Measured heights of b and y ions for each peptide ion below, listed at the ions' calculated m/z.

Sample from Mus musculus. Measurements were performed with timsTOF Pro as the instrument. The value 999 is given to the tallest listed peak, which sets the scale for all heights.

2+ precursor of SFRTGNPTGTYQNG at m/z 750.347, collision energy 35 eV
318.141	999	y3
391.209	649	b3
481.204	505	y4
492.257	412	b4
549.278	690	b5
582.252	762	y5
639.273	536	y6
663.321	989	b6
740.321	422	y7
760.374	216	b7
837.374	556	y8
861.421	381	b8
918.443	402	b9
951.417	124	y9
1019.490	422	b10

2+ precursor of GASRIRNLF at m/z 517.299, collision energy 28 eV
372.199	671	b4
485.283	999	b5
549.314	753	y4
641.384	903	b6
662.398	493	y5
755.427	520	b7

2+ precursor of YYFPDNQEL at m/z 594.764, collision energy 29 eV
327.134	999	b2
474.202	834	b3
686.282	549	b5
715.326	856	y6
800.325	845	b6
862.394	571	y7
928.384	450	b7
1057.426	417	b8